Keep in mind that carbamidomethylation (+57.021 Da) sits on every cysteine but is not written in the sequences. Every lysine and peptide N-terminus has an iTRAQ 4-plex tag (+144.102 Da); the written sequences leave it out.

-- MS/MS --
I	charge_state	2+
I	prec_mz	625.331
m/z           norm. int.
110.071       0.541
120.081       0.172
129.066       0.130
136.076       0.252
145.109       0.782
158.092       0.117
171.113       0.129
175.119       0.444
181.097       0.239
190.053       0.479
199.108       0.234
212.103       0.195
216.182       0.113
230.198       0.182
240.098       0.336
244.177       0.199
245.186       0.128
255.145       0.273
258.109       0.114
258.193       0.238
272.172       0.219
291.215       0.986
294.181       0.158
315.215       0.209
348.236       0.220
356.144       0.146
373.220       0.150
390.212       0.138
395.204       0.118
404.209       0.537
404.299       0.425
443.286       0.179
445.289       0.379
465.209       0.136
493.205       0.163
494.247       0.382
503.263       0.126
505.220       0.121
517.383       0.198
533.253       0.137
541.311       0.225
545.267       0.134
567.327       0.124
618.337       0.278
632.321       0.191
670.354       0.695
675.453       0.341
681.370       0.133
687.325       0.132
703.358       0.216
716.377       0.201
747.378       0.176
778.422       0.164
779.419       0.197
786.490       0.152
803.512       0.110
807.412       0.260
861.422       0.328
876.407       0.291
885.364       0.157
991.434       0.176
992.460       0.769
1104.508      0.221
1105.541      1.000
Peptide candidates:
- LMNEAFQPR | 90%
PTMs: only the fixed ones
Formula: C52[13C]3H88N15[15N]O15S
Theoretical neutral mass: 1248.6407 Da
Share of listed intensity explained: 26%
Cleavages seen: 7 of 8
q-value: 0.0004
Protein's organism: Mus musculus
Measured neutral mass: 1248.647 Da
What each peak is: 175.119 [y(1)] | 272.172 [y(2)] | 618.337 [y(5)] | 747.378 [y(6)] | 861.422 [y(7)] | 992.460 [y(8)] | 258.193 [b(1)] | 632.321 [b(4)] | 703.358 [b(5)] | 158.092 [y(1)-17] | 255.145 [y(2)-17] | 230.198 [a(1)] | 120.081 [imm F] | 145.109 [cleaved tag]

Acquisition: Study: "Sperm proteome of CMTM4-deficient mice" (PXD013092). The sample is from Mus musculus. Sample conditions: material: sperm; itraq mix: Cmtm4 knockout and wild type. Digested with trypsin. Data were collected on Q Exactive.